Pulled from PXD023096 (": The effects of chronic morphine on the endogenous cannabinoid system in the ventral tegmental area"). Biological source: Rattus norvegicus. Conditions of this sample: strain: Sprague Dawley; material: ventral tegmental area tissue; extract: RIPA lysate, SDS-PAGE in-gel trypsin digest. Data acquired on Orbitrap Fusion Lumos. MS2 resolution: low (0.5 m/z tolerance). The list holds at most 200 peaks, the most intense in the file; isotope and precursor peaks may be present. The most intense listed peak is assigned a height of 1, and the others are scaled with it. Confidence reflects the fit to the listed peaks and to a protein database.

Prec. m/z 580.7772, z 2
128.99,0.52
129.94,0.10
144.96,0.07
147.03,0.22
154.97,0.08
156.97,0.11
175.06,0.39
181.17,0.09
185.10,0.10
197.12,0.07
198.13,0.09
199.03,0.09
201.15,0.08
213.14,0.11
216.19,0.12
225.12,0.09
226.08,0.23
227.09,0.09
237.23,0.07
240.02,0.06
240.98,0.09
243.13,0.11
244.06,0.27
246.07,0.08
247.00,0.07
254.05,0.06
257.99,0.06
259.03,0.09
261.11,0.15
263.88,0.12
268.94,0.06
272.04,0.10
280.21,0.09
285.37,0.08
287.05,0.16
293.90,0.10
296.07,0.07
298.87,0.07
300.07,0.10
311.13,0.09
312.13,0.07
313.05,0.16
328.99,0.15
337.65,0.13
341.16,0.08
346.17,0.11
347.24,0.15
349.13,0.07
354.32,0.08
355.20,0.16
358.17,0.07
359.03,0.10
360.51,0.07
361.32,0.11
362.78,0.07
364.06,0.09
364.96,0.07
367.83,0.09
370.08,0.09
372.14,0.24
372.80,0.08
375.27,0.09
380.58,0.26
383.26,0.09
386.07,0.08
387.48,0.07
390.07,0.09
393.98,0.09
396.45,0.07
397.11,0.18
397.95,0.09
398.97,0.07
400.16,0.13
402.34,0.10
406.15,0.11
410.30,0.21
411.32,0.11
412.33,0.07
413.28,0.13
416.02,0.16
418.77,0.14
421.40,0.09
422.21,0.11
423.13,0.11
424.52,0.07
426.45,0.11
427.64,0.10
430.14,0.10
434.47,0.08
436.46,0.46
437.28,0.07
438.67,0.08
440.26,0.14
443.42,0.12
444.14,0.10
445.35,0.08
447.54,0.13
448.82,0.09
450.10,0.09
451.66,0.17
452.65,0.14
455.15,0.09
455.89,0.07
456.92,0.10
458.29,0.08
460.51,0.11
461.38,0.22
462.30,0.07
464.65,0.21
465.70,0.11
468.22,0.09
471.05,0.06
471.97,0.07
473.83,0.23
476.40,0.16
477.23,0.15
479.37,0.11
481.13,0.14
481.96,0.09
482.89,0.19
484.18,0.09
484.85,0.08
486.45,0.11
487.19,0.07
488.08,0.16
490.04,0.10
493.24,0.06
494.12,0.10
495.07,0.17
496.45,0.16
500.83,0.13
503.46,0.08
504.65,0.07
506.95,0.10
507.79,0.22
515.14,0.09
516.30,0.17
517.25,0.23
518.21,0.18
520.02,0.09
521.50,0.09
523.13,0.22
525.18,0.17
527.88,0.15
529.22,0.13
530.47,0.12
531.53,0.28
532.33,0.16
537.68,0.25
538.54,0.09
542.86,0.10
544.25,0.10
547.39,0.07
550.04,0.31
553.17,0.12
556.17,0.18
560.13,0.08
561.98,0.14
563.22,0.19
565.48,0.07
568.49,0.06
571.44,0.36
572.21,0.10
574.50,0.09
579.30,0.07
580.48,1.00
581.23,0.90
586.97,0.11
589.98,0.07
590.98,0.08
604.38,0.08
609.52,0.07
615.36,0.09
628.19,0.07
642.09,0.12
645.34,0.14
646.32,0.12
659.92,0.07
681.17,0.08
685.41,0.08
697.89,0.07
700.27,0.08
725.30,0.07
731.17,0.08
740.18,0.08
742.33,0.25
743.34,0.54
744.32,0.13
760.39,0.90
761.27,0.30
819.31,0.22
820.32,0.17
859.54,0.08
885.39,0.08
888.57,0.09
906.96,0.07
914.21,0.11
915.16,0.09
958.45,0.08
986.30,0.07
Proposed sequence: SSQPRPPS(ph)PK (prob. 0.99)
Modified residues: phosphorylation on S8
Backbone bonds with an ion: 4 of 9
Protein: PH domain leucine-rich repeat protein phosphatase 1 (Phlpp1, Q9WTR8)
Peaks accounted for: 760.39 y7-H3PO4, 128.99 y1-H2O, 175.06 b2, 571.44 p-H2O++, 761.27 y6, 531.53 p-H3PO4++, 244.06 y2, 226.08 y2-H2O, 147.03 y1 or a2, 819.31 b8-H3PO4, 556.17 b5, 400.16 b4, 156.97 b2-H2O, 254.05 y5-H3PO4++